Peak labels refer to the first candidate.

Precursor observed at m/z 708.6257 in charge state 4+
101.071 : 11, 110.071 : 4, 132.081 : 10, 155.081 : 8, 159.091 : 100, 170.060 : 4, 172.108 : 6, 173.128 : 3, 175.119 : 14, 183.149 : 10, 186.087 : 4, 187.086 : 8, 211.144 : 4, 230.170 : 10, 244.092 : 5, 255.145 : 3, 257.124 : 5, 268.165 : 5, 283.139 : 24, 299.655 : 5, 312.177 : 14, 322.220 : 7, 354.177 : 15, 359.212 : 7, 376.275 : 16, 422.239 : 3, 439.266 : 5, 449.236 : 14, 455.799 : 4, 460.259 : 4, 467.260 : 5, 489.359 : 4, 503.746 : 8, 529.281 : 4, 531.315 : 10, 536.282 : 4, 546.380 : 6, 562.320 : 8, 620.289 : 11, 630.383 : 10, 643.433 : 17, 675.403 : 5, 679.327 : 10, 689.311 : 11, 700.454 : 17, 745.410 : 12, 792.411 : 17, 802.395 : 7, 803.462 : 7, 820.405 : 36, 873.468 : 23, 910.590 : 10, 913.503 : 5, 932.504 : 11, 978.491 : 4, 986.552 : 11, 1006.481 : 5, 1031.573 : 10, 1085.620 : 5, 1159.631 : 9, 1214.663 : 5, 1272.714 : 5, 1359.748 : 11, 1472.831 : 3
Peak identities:
175.119	y1 +R
312.177	y2 +H
449.236	y3 +H
562.320	y4 +L
675.403	y5 +L
803.462	y6 +Q
932.504	y7 +E
1031.573	y8 +V
1159.631	y9 +Q
1272.714	y10 +L
1359.748	y11 +S
1472.831	y12 +L
913.503	y16++
359.212	b1 +(tmt)-E
460.259	b2 +T
620.289	b3 +C(cam)
820.405	b5 +SL
1006.481	b6 +W
689.311	b4-H2O
802.395	b5-H2O
792.411	a5
978.491	a6
155.081	int(PG)
186.087	int(GQ)
257.124	int(GQA)
283.139	int(PGQ)
354.177	int(PGQA)
467.260	int(PGQAL)
101.071	imm(Q)
110.071	imm(H)
159.091	imm(W)
230.170	whole tag
Assignment: (tmt)-ETC(cam)SLWPGQALSLQVEQLLHHR
Confidence in the match: high, 99%
Competing matches: none
Monoisotopic mass: 2830.4751 Da
Precursor mass error: -0.5 ppm
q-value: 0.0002
Source protein: Spermidine synthase (Srm, Q64674)
Taxon: Mus musculus
Order not shown by the fragments: S4-L5, P7-A10
Likely also present: (tmt)-MGLVDQLVEPLGPGIK(tmt) [z=3] - y1 376.275, y2 489.359, b3 531.315, y3 546.380, b4 630.383, y4 643.433, y5 700.454, b5 745.410, b6 873.468, y7 910.590, b7 986.552, b8 1085.620, b9 1214.663

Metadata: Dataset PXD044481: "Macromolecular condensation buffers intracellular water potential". The material is from Mus musculus. Conditions of this sample: material: primary lung fibroblasts; tmt channels: control, hypoosmotic, hyperosmotic, low temperature, high temperature (duplicates) mixed in one run. The digesting enzyme was trypsin. The instrument was Q Exactive, and the fragmentation method was HCD.